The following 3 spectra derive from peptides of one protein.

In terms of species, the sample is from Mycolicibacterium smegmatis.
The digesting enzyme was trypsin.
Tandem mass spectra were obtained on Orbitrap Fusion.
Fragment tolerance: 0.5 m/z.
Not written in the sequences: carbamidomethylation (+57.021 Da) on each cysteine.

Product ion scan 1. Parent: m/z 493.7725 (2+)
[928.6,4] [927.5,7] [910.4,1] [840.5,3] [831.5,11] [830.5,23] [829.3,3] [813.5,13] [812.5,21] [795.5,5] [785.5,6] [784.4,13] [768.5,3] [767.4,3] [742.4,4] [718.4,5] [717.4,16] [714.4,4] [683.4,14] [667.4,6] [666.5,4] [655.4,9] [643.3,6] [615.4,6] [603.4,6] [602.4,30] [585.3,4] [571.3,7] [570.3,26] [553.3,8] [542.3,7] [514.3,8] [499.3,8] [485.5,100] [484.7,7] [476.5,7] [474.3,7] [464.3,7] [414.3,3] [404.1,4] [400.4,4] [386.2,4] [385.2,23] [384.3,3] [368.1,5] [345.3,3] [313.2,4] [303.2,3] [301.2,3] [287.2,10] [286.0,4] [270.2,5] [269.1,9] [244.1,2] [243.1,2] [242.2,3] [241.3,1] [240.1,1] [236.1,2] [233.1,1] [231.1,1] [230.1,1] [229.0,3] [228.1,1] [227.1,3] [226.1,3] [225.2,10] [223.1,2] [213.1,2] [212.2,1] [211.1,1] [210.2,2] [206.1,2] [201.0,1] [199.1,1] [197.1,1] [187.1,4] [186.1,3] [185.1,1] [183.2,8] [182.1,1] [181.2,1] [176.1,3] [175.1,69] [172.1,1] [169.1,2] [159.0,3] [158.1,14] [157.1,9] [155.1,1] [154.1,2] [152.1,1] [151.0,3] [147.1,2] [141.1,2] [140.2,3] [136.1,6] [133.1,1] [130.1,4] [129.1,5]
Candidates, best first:
#1 RIDNAIER | very strong
Explained peaks:
129.1 → a1
157.1 → y1-H2O
158.1 → y1-NH3
175.1 → y1
242.2 → a2
287.2 → y2-NH3
385.2 → b3
386.2 → b3 isotope
499.3 → b4
542.3 → a5
553.3 → b5-NH3
570.3 → b5
571.3 → b5 isotope
602.4 → y5
603.4 → y5 isotope
655.4 → a6
683.4 → b6
717.4 → y6
718.4 → y6 isotope
784.4 → a7
812.5 → b7
830.5 → y7
831.5 → y7 isotope

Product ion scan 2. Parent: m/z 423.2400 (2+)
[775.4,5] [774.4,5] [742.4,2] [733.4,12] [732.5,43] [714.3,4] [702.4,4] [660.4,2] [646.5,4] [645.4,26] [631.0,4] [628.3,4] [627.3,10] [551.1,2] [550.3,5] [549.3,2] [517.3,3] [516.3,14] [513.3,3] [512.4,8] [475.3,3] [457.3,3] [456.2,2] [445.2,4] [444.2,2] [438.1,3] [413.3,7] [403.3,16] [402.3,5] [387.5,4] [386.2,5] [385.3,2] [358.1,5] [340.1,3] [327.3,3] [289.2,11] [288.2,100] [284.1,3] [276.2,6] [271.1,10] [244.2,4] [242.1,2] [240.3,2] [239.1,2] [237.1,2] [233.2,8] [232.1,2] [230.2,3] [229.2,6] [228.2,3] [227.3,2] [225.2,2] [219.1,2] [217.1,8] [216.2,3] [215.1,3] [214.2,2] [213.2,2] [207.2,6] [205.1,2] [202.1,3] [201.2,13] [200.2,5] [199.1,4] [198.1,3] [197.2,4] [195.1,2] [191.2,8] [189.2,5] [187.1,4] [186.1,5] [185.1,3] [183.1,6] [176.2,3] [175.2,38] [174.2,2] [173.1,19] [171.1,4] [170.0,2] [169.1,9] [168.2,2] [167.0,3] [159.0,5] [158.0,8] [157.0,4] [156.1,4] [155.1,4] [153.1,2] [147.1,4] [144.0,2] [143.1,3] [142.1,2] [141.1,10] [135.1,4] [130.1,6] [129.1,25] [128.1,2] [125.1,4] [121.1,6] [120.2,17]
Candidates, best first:
#1 LSELDLR | very strong
Explained peaks:
173.1 → a2
175.2 → y1
183.1 → b2-H2O
201.2 → b2
271.1 → y2-NH3
288.2 → y2
386.2 → y3-NH3
403.3 → y3
516.3 → y4
517.3 → y4 isotope
627.3 → y5-H2O
628.3 → y5-H2O isotope
645.4 → y5
646.5 → y5 isotope
732.5 → y6
733.4 → y6 isotope

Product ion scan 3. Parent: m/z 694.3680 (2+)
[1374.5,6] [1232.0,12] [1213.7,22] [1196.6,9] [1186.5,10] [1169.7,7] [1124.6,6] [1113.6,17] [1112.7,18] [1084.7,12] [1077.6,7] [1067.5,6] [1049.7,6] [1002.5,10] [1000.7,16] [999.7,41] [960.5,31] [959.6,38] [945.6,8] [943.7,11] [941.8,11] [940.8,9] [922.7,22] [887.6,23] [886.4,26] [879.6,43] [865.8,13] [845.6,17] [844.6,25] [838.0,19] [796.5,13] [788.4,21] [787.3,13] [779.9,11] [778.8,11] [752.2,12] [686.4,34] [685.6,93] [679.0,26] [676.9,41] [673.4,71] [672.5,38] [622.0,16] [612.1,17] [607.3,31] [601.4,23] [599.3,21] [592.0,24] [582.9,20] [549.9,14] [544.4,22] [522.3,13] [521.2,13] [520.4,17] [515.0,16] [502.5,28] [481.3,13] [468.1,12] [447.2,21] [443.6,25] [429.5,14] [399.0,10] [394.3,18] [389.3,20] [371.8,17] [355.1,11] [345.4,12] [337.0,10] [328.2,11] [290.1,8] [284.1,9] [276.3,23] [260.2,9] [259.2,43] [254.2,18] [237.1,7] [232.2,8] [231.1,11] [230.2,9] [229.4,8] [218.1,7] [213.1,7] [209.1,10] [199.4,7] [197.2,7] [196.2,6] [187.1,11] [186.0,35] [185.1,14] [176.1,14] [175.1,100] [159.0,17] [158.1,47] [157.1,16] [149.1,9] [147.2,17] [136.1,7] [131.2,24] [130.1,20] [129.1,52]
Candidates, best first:
#1 SANRDENVLITR | very strong
Explained peaks:
131.2 → a2
175.1 → y1
276.3 → y2
389.3 → y3
429.5 → b4
502.5 → y4
544.4 → b5
601.4 → y5
673.4 → b6
685.6 → prec-H2O++
787.3 → b7
844.6 → y7
845.6 → y7 isotope
886.4 → b8
959.6 → y8
999.7 → b9
1000.7 → b9 isotope
1112.7 → b10
1196.6 → b11-NH3
1213.7 → b11

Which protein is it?
DUF4194 domain-containing protein (MSMEG_0369, A0QPE4).

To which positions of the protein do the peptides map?
LSELDLR (76-82), SANRDENVLITR (130-141), RIDNAIER (165-172).

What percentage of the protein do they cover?
11% coverage, from 27 of 240 residues.